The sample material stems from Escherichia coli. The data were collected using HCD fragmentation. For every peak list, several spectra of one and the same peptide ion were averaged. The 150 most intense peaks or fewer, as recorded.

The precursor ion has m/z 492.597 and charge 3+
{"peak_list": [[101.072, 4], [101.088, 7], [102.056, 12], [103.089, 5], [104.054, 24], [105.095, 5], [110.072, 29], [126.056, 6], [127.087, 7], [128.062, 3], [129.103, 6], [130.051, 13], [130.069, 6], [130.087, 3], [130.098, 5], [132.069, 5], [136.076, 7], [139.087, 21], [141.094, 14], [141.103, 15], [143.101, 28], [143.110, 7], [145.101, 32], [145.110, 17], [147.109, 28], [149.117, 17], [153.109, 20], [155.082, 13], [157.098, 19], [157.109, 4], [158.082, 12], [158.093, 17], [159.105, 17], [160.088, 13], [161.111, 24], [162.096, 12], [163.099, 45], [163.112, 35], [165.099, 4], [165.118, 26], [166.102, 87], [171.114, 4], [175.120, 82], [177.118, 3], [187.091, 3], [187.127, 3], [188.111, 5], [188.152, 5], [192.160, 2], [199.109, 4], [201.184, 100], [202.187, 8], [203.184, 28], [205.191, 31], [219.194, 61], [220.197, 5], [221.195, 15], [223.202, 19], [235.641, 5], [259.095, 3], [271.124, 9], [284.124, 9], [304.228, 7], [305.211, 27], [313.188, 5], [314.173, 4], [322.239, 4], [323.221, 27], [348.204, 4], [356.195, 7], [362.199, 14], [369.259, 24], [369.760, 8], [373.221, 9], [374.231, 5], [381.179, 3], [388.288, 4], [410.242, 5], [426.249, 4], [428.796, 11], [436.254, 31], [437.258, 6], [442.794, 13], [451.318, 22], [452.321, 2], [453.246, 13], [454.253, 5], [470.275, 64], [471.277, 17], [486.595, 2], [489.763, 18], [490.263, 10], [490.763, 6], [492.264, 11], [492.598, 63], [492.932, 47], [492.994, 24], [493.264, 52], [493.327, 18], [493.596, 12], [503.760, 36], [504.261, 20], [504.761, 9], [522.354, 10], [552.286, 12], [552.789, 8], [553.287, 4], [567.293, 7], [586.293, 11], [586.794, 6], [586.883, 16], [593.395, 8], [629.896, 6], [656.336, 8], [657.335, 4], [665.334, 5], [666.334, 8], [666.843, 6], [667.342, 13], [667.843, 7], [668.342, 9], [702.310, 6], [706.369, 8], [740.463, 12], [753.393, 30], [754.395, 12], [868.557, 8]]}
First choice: [iTRAQ8plex]-MMRPGEPPTR
Assignment confidence: 99%
Chemical formula: C55[13C]7H106N19[15N]O17S2
Intensity explained: 35%
Protein: DNA-directed RNA polymerase subunit beta (rpoB, P0A8V2)
Location: 369-378
Fragment assignments: [(175.120, "y(1)"), (470.275, "y(4)"), (492.598, "parent 3+"), (493.264, "parent 3+ M+2"), (492.932, "parent 3+ M+1"), (503.760, "b(6) 2+"), (436.254, "b(1)"), (753.393, "y(7)"), (305.211, "intact tag"), (104.054, "immonium M"), (504.261, "b(6) 2+ M+1"), (158.093, "y(1)-NH3"), (471.277, "y(4) M+1"), (362.199, "b(3) 2+"), (453.246, "y(4)-NH3"), (493.596, "parent 3+ M+3"), (754.395, "y(7) M+1"), (552.286, "b(7) 2+"), (102.056, "immonium E"), (504.761, "b(6) 2+ M+2"), (373.221, "y(3)"), (284.124, "internal-PGE"), (656.336, "y(6)"), (706.369, "b(3)-NH3"), (552.789, "b(7) 2+ M+1"), (356.195, "y(3)-NH3"), (567.293, "b(2)"), (437.258, "b(1) M+1"), (235.641, "y(4) 2+"), (374.231, "y(3) M+1"), (454.253, "y(4)-NH3 M+1"), (157.109, "y(1)-H2O"), (553.287, "b(7) 2+ M+2"), (657.335, "y(6) M+1"), (381.179, "internal-PGEP"), (486.595, "parent-H2O 3+")]